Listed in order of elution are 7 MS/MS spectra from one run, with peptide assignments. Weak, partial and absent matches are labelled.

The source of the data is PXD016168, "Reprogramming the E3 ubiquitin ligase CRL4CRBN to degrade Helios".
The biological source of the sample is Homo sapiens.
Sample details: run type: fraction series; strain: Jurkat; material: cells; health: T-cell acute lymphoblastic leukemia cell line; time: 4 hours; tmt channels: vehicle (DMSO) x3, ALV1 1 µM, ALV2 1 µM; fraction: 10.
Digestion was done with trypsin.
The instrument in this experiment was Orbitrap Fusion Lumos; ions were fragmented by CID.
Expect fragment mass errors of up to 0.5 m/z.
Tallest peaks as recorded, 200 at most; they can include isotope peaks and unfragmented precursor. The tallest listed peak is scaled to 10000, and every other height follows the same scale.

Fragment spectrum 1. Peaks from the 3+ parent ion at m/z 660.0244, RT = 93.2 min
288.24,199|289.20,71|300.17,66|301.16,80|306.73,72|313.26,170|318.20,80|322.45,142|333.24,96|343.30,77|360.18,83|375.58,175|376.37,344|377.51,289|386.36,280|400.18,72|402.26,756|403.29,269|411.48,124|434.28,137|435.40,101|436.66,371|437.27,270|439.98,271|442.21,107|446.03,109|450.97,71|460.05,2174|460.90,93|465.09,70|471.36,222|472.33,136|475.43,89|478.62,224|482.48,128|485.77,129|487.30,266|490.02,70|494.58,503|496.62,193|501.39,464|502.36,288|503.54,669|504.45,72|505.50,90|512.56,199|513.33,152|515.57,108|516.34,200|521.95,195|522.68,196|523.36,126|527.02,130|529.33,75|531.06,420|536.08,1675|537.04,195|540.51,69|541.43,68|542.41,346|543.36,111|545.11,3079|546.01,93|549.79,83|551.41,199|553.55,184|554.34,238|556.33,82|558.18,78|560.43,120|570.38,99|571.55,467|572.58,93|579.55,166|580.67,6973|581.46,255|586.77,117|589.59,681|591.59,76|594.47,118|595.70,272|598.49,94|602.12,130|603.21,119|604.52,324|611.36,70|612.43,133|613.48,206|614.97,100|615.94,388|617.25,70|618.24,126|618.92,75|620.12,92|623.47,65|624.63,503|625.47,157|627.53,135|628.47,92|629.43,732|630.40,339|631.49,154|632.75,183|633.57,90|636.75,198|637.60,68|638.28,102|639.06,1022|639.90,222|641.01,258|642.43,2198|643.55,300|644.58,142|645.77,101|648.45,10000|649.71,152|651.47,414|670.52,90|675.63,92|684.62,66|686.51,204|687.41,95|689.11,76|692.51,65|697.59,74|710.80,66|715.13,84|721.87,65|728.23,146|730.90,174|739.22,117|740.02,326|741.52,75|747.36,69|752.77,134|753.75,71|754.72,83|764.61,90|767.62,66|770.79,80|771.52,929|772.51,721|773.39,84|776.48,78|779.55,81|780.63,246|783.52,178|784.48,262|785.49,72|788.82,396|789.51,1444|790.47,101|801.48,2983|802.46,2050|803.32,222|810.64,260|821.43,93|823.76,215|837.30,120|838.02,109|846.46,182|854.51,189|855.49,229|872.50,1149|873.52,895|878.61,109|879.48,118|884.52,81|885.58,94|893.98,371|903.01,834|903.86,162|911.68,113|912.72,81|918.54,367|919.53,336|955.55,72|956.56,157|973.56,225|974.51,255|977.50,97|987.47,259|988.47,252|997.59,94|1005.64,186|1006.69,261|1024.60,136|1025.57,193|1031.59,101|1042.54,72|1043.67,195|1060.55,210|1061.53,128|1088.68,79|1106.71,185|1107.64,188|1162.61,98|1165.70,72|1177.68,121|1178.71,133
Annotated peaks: {"402.26": "y3", "501.39": "y4", "629.43": "y5", "686.51": "y6", "801.48": "y7", "872.50": "y8", "973.56": "y9", "487.30": "y9^2", "1060.55": "y10", "604.52": "y11^2", "471.36": "b3", "542.41": "b4", "771.52": "b6", "918.54": "b7", "460.05": "b7^2", "784.48": "y7-NH3", "545.11": "b9-H2O^2", "580.67": "b10-H2O^2", "403.29": "y3+i", "543.36": "b4+i", "630.40": "y5+i", "687.41": "y6+i", "785.49": "y7-NH3+i", "1061.53": "y10+i"}
First choice: (+229.16)-AGIATQFSTAN(+0.98)GQVNLR 90%

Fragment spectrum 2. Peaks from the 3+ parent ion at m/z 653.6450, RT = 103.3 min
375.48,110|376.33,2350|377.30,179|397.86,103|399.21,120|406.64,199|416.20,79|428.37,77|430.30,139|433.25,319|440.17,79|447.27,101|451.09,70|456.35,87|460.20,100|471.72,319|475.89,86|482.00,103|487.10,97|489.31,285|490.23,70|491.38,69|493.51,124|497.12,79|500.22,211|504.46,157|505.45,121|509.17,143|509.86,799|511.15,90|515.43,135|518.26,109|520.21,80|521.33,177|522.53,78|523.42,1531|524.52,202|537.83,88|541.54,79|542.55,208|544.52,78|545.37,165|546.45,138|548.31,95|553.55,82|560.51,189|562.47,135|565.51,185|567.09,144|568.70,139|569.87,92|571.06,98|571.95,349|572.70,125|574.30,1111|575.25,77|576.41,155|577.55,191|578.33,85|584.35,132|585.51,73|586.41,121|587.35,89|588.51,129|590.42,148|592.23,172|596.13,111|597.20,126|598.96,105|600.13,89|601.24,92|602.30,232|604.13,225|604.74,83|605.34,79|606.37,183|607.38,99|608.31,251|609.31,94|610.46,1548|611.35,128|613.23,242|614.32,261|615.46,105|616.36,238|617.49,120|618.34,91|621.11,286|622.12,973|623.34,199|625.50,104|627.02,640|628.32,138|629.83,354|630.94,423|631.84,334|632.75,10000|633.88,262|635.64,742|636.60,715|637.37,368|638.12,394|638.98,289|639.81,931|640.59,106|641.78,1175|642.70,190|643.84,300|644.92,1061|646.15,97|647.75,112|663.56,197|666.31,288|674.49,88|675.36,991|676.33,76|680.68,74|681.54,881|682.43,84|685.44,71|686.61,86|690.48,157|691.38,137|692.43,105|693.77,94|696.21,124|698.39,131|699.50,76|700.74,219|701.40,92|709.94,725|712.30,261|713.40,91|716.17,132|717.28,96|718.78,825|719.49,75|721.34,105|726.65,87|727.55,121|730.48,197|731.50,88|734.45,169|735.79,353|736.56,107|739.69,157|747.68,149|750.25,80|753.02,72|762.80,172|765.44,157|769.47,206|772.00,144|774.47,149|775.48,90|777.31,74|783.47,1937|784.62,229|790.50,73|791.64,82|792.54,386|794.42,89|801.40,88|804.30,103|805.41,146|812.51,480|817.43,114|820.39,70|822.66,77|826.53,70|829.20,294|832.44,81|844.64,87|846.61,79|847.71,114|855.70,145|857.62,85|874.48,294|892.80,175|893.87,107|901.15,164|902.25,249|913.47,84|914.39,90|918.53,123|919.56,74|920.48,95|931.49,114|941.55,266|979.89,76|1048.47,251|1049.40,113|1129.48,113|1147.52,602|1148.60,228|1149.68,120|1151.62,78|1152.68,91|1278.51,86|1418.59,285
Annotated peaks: {"376.33": "y1", "523.42": "y2", "610.46": "y3", "681.54": "y4", "812.51": "y5", "1048.47": "b10", "1147.52": "b11", "574.30": "b11^2", "639.81": "b12^2", "675.36": "b13^2", "718.78": "b14^2", "792.54": "b15^2", "500.22": "b5-H2O", "630.94": "b12-H2O^2", "666.31": "b13-H2O^2", "1418.59": "b14-H2O", "709.94": "b14-H2O^2", "783.47": "b15-H2O^2", "377.30": "y1+i", "524.52": "y2+i", "611.35": "y3+i", "682.43": "y4+i", "1049.40": "b10+i", "1148.60": "b11+i"}
First choice: ETADTDTADQVMASFK(+229.16) 99%

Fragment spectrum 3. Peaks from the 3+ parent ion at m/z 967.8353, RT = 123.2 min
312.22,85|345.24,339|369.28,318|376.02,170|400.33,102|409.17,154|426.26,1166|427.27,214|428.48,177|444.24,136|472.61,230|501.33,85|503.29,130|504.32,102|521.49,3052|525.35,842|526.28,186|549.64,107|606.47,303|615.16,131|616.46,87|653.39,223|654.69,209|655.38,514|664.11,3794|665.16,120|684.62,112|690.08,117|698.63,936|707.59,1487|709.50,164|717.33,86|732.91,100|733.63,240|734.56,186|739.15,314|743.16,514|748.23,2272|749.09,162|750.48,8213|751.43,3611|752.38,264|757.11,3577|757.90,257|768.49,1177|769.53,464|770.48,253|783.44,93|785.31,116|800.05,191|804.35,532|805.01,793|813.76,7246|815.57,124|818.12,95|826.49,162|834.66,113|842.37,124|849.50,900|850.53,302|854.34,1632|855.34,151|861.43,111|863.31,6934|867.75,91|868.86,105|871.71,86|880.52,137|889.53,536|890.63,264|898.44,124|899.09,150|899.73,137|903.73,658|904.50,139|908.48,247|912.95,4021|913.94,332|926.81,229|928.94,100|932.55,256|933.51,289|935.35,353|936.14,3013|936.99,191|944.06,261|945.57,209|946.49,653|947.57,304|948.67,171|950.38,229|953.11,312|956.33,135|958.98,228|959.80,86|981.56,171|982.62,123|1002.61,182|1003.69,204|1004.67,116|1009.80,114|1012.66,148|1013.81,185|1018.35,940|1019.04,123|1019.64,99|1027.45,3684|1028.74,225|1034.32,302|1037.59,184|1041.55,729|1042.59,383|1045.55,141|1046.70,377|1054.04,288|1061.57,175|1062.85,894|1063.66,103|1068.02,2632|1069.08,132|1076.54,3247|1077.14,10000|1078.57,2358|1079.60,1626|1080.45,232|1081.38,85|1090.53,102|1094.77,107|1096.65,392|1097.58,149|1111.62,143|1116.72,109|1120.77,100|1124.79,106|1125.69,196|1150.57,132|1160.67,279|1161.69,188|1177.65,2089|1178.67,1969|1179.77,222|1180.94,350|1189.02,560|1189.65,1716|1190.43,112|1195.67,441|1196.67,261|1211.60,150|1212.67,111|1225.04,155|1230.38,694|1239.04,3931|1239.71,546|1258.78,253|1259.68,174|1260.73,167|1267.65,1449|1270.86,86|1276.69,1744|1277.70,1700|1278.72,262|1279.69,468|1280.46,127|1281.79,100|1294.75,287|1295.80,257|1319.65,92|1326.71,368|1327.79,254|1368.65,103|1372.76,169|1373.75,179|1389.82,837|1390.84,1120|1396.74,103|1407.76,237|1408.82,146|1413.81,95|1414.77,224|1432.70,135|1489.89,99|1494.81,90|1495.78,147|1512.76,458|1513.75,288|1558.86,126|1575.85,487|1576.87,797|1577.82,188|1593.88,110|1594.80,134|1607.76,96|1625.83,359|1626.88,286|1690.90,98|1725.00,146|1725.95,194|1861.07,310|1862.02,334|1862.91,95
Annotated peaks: {"369.28": "y3", "426.26": "y4", "525.35": "y5", "653.39": "y6", "750.48": "y7", "849.50": "y8", "1078.57": "y10", "1177.65": "y11", "1276.69": "y12", "1389.82": "y13", "1575.85": "y15", "1861.07": "y18", "345.24": "b1", "1041.55": "b7", "521.49": "b7^2", "606.47": "b9^2", "1326.71": "b10", "664.11": "b10^2", "707.59": "b11^2", "1512.76": "b12", "757.11": "b12^2", "1625.83": "b13", "813.76": "b13^2", "863.31": "b14^2", "912.95": "b15^2", "1027.45": "b17^2", "1076.54": "b18^2", "1239.04": "b21^2", "1267.65": "b22^2", "945.57": "y9-H2O", "946.49": "y9-NH3", "1160.67": "y11-NH3", "908.48": "b6-H2O", "1018.35": "b17-H2O^2", "698.63": "b11-H2O^2 or a4", "854.34": "b14-H2O^2 or b14-NH3^2", "1068.02": "b18-H2O^2 or b18-NH3^2", "427.27": "y4+i", "526.28": "y5+i", "751.43": "y7+i", "850.53": "y8+i", "947.57": "y9-NH3+i", "1042.59": "b7+i", "1079.60": "y10+i", "1161.69": "y11-NH3+i", "1277.70": "y12+i", "1327.79": "b10+i", "1513.75": "b12+i", "1626.88": "b13+i", "1862.02": "y18+i"}
First choice: (+229.16)-DRPQEADGIDSVIVVDNVPQVGPD(-18.01)R 85%

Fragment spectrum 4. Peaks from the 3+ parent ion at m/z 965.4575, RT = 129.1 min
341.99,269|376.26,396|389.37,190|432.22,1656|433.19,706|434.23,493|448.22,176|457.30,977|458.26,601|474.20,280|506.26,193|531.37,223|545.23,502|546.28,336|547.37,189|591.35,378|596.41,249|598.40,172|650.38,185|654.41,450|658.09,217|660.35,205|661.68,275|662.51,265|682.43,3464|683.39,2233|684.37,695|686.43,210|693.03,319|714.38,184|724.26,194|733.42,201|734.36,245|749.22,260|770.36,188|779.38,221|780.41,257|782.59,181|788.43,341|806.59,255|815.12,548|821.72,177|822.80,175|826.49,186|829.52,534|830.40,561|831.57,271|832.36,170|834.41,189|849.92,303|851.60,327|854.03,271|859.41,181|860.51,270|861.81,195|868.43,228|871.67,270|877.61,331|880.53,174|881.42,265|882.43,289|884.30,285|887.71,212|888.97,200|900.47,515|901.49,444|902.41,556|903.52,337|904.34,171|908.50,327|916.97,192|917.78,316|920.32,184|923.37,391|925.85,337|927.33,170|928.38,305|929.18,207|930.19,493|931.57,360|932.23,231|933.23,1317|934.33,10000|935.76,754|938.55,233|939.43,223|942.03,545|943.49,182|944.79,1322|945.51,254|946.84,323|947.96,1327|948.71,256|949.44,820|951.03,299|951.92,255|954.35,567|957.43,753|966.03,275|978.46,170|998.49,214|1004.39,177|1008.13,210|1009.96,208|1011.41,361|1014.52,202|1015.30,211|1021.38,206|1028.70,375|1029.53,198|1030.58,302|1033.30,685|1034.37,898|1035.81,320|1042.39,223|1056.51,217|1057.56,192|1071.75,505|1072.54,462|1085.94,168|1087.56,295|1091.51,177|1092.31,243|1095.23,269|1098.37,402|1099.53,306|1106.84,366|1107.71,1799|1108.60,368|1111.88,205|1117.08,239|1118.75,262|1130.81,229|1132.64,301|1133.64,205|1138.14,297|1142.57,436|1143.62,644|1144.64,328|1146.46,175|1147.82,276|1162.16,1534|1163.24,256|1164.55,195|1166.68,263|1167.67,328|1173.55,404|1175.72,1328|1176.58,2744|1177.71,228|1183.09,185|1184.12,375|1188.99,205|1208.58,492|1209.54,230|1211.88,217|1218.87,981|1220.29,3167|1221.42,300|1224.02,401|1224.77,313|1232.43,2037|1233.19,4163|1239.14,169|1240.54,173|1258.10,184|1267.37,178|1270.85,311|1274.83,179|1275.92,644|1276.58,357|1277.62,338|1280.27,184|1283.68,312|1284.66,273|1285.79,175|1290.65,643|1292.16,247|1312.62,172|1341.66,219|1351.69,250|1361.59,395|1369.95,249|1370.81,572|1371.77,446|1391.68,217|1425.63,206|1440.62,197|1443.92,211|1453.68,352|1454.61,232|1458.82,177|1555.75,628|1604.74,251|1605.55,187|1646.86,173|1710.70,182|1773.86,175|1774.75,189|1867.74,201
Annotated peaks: {"432.22": "y3", "545.23": "y4", "829.52": "y6", "900.47": "y7", "1142.57": "y9", "1218.87": "y20^2", "457.30": "b2", "1604.74": "b12", "933.23": "b14^2", "1176.58": "b9-H2O", "682.43": "b4 or y5", "1605.55": "b12+i"}
First choice: (+229.16)-VQPQPPASC(+57.02)SC(+57.02)YFNQAFHLPC(+57.02)R via the M+1 peak 70%; or (+229.16)-VQPQPPASC(+57.02)SC(+57.02)YFN(+0.98)QAFHLPC(+57.02)R 20%
The extra dalton could be deamidation or an isotope peak.

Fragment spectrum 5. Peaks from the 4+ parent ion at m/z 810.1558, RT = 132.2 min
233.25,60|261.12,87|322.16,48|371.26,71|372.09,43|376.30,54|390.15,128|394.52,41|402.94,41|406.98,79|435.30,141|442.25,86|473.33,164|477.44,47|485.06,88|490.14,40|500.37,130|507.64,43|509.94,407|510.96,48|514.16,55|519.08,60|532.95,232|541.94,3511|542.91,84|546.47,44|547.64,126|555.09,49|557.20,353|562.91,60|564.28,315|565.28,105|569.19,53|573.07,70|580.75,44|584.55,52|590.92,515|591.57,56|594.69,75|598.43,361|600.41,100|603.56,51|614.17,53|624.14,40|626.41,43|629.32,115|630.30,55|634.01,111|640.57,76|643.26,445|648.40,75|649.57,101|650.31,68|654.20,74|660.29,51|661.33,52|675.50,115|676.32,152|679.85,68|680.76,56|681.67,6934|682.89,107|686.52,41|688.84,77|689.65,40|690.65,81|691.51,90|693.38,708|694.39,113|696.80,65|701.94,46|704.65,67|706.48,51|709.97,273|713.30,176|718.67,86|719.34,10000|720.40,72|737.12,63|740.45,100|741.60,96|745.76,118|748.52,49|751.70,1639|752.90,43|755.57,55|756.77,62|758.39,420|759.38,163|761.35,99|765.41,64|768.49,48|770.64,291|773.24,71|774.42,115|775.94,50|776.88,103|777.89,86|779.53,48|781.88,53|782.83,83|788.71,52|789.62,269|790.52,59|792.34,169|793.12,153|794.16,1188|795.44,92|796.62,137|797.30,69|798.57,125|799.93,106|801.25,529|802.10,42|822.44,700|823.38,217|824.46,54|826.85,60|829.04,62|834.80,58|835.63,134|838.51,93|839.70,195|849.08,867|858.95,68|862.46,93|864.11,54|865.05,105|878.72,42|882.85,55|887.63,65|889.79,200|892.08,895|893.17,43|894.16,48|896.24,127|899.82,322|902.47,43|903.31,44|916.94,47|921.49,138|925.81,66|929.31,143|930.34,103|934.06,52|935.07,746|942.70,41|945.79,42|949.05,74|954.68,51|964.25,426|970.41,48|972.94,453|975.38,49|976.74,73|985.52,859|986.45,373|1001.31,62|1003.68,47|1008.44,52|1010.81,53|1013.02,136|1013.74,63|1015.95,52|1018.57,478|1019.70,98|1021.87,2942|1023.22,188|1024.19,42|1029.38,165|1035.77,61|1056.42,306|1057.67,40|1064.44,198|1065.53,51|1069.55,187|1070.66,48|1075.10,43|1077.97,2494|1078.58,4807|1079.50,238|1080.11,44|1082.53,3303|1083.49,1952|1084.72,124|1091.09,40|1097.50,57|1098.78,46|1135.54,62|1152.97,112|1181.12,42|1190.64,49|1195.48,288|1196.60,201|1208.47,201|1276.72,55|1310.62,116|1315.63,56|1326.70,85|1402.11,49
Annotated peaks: {"564.28": "y4", "693.38": "y5", "822.44": "y6", "985.52": "y7", "1082.53": "y8", "541.94": "y8^2", "1195.48": "y9", "598.43": "y9^2", "590.92": "b8^2", "770.64": "b11^2", "557.20": "b12^3", "899.82": "b13^2", "643.26": "b14^3", "681.67": "b15^3", "719.34": "b16^3", "751.70": "b17^3", "1208.47": "b18^2", "849.08": "b19^3", "892.08": "b20^3", "1021.87": "b15^2 or b23^3", "565.28": "y4+i", "694.39": "y5+i", "823.38": "y6+i", "986.45": "y7+i", "1083.49": "y8+i", "1196.60": "y9+i"}
First choice: (+229.16)-LSRPERPDLVFEEEDLPYEEEIM(+15.99)R via the M+1 peak 99%

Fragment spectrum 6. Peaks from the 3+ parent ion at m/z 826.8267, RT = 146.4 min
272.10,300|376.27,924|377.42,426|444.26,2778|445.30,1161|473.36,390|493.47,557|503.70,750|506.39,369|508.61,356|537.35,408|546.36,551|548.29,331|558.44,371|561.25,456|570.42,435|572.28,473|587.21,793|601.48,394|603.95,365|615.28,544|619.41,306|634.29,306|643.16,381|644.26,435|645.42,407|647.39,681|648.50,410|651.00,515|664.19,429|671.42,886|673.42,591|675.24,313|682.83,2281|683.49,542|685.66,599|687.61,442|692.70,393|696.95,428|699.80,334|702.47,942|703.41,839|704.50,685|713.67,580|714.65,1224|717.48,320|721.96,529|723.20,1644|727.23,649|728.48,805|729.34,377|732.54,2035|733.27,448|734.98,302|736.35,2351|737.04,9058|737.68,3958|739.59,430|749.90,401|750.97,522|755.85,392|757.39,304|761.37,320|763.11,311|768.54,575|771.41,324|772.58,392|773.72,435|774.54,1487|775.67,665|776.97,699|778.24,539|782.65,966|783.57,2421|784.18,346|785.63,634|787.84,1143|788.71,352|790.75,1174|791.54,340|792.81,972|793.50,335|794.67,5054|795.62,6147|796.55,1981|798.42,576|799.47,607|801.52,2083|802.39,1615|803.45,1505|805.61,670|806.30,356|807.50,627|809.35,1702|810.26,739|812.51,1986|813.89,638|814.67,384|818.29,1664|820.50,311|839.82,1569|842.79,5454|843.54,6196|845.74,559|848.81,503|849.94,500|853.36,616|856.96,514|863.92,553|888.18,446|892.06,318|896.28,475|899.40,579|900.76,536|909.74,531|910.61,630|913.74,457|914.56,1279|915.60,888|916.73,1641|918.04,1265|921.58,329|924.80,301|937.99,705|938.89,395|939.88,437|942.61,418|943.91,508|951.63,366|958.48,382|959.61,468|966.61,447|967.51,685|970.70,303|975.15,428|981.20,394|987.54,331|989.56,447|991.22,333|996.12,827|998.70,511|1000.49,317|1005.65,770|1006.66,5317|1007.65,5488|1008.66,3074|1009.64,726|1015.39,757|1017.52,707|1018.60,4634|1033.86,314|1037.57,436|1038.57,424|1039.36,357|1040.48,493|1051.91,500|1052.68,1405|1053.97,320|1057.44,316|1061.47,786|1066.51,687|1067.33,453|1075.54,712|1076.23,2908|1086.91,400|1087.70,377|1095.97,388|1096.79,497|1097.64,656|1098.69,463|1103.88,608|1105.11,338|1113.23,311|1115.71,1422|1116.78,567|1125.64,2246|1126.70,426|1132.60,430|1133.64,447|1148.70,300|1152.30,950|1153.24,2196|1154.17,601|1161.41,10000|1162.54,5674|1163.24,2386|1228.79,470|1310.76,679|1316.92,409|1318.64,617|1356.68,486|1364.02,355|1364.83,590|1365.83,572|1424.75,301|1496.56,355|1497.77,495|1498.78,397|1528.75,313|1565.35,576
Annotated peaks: {"376.27": "y1", "546.36": "y3", "794.67": "y5", "1006.66": "y7", "682.83": "y8^2", "782.65": "y10^2", "444.26": "b2", "702.47": "b5", "801.52": "b6", "914.56": "b7", "736.35": "b10^2", "842.79": "b12^2", "723.20": "y9-H2O^2", "783.57": "b6-H2O", "445.30": "b2+i", "915.60": "b7+i"}
First choice: (+229.16)-VDSNGVITVK(+229.16)PDFTGLK(+229.16) via the M+1 peak 95%

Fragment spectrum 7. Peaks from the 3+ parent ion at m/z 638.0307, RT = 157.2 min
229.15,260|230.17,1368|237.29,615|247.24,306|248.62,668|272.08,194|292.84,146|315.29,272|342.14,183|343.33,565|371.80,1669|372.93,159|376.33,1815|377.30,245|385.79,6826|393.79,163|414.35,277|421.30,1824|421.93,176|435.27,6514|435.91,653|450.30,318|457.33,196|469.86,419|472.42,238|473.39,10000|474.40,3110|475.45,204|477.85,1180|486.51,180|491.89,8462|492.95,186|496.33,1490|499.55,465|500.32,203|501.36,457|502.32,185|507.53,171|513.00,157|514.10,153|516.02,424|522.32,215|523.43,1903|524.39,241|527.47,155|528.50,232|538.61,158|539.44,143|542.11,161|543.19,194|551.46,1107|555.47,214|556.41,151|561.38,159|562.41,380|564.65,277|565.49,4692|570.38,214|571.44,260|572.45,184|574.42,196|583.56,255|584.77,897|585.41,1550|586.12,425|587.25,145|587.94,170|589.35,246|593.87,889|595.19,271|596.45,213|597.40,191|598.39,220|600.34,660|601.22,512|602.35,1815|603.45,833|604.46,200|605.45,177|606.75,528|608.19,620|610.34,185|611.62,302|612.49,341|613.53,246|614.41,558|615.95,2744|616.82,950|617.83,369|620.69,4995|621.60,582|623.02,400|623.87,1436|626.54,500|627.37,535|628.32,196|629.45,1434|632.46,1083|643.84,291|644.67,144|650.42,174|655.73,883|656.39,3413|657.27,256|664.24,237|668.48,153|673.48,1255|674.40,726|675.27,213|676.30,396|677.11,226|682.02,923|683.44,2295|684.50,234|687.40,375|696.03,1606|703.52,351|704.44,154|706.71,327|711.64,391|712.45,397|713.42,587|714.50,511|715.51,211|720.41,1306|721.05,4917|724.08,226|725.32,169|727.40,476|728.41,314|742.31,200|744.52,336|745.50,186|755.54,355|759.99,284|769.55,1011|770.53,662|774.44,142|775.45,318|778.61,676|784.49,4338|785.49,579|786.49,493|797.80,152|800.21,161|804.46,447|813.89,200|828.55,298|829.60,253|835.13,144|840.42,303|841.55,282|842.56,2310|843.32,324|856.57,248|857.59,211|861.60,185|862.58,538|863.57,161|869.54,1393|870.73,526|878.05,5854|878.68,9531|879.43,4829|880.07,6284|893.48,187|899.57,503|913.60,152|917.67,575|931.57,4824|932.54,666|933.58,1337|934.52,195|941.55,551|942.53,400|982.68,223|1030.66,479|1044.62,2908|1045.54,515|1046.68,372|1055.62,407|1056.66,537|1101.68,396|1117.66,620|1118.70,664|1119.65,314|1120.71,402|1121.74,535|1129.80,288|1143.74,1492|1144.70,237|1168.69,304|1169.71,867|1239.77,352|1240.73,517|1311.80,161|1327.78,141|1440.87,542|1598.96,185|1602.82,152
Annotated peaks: {"376.33": "y1", "473.39": "y2", "602.35": "y3", "673.48": "y4", "744.52": "y5", "501.36": "b5", "713.42": "b7", "828.55": "b8", "941.55": "b9", "1055.62": "b10", "1168.69": "b11", "584.77": "b11^2", "1239.77": "b12", "620.69": "b12^2", "655.73": "b13^2", "720.41": "b14^2", "632.46": "p-H2O^3", "377.30": "y1+i", "474.40": "y2+i", "502.32": "b5+i", "603.45": "y3+i", "674.40": "y4+i", "745.50": "y5+i", "942.53": "b9+i"}
First choice: MIAGQVLDINLAAEPK(+229.16) 90%